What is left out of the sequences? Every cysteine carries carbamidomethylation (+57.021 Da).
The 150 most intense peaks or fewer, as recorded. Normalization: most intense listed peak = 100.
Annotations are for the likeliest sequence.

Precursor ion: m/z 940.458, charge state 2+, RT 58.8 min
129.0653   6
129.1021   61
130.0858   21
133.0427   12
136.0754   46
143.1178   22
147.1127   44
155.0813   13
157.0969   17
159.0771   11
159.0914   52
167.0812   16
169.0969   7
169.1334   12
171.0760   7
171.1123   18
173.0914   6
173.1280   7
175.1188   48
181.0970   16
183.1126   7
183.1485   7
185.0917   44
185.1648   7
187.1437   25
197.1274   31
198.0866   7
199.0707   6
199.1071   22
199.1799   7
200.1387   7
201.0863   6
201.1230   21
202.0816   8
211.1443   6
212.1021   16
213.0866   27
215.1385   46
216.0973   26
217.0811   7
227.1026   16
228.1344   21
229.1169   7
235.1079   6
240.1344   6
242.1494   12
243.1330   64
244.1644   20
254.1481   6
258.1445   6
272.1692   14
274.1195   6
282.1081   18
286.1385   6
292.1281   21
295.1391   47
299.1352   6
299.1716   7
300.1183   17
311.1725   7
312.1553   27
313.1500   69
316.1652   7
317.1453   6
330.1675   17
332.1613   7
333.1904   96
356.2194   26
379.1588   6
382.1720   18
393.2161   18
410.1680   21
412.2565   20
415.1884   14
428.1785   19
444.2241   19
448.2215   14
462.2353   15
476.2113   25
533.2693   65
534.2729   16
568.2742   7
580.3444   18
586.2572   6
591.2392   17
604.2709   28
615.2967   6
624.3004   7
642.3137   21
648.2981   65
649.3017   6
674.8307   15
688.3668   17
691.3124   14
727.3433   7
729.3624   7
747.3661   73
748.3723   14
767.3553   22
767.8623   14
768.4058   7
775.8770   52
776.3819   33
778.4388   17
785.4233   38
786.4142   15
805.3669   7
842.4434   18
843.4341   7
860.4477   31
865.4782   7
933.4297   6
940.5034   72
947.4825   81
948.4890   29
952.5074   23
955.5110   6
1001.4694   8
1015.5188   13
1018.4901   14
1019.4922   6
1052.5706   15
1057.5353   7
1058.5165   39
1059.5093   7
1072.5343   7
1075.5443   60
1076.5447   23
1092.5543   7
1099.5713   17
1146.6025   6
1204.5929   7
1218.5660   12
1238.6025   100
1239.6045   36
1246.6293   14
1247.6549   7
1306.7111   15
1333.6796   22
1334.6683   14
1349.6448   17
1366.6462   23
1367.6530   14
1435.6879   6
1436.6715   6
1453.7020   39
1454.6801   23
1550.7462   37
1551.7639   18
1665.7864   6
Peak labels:
* 147.1127 = y1 +K
* 333.1904 = y2 +W
* 462.2353 = y3 +E
* 533.2693 = y4 +A
* 648.2981 = y5 +D
* 747.3661 = y6 +V
* 860.4477 = y7 +I
* 947.4825 = y8 +S
* 1075.5443 = y9 +Q
* 1238.6025 = y10 +Y
* 1366.6462 = y11 +Q
* 1453.7020 = y12 +S
* 727.3433 = y12 2+
* 1550.7462 = y13 +P
* 775.8770 = y13 2+
* 1665.7864 = y14 +D
* 215.1385 = b2 +IT
* 330.1675 = b3 +D
* 642.3137 = b6 +PSQ
* 805.3669 = b7 +Y
* 933.4297 = b8 +Q
* 129.1021 = y1-H2O
* 130.0858 = y1-NH3
* 316.1652 = y2-NH3
* 444.2241 = y3-H2O
* 729.3624 = y6-H2O
* 842.4434 = y7-H2O
* 843.4341 = y7-NH3
* 1057.5353 = y9-H2O
* 1058.5165 = y9-NH3
* 1349.6448 = y11-NH3
* 674.8307 = y11-H2O 2+
* 1435.6879 = y12-H2O
* 1436.6715 = y12-NH3
* 767.3553 = y13-NH3 2+
* 197.1274 = b2-H2O
* 312.1553 = b3-H2O
* 624.3004 = b6-H2O
* 187.1437 = a2
* 157.0969 = int PS-CO
* 167.0812 = int PS-H2O
* 173.0914 = int AE-CO
* 173.1280 = int SI-CO
* 183.1126 = int SI-H2O
* 185.0917 = int PS
* 198.0866 = int SQ-H2O
* 199.0707 = int TD-H2O
* 201.0863 = int AE
* 201.1230 = int SI
* 213.0866 = int DP
* 216.0973 = int SQ
* 217.0811 = int TD
* 282.1081 = int DPS-H2O
* 286.1385 = int VDA
* 292.1281 = int QY
* 295.1391 = int PSQ-H2O
* 300.1183 = int DPS
* 313.1500 = int PSQ
* 379.1588 = int SQY
* 428.1785 = int DPSQ
* 476.2113 = int PSQY
* 604.2709 = int PSQYQ
* 136.0754 = immonium Y
* 159.0914 = immonium W
* 534.2729 = y4 13C
* 649.3017 = y5 13C
* 748.3723 = y6 13C
* 767.8623 = y13-NH3 2+ 13C
* 776.3819 = y13 2+ 13C
* 948.4890 = y8 13C
* 1076.5447 = y9 13C
* 1239.6045 = y10 13C
* 1367.6530 = y11 13C
Plausible peptides:
1. ITDPSQYQSIVDAEWK (confidence 99%)
Mods: none
Formula: C84H126N20O29
Calculated mass: 1878.9000 Da
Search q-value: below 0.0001
Species: Phaeodactylum tricornutum
Stretches of unproven order: I1-T2

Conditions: The sample was taken from Phaeodactylum tricornutum. Conditions of this sample: material: cells. Proteolytic enzyme: trypsin. Mass spectrometer: Q Exactive Plus.